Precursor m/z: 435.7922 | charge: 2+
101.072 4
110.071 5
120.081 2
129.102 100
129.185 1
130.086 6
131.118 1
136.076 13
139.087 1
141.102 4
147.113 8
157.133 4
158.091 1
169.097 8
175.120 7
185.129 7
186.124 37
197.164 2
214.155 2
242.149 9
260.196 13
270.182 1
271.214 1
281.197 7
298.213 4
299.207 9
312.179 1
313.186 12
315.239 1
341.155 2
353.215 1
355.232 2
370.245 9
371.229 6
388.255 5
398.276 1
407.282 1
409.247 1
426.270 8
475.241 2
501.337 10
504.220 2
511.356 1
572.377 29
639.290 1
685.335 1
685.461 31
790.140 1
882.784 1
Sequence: GKIALQLK - high, 99%
PTMs: none
Formula: C40H75N11O10
Monoisotopic mass: 869.5698 Da
Precursor error: +0.0 ppm
Matched intensity: 86%
Cleavages seen: 7 of 7
Taxon: Homo sapiens
Observed mass: 869.570 Da
Order taken from the database: none
Assignments: 101.072 = imm Q, 129.102 = y1-H2O, 130.086 = y1-NH3, 147.113 = y1, 157.133 = int(IA-CO), 169.097 = b2-NH3, 185.129 = int(IA), 186.124 = b2, 214.155 = int(LQ-CO), 242.149 = int(LQ), 260.196 = y2, 271.214 = a3, 281.197 = b3-H2O, 298.213 = int(IAL), 299.207 = b3, 313.186 = int(ALQ), 353.215 = b4-NH3, 355.232 = int(LQL), 370.245 = b4, 371.229 = y3-NH3, 388.255 = y3, 407.282 = y7 2+, 426.270 = int(IALQ), 501.337 = y4, 572.377 = y5, 685.461 = y6

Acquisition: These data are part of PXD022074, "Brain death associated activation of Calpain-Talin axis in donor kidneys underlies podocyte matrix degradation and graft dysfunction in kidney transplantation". Organism(s): Homo sapiens. Sample details: run type: fraction series; material: kidney cortex biopsy, pooled; fraction: gel slice 20. Proteins were proteolysed with trypsin. Analysis was carried out on Q Exactive HF.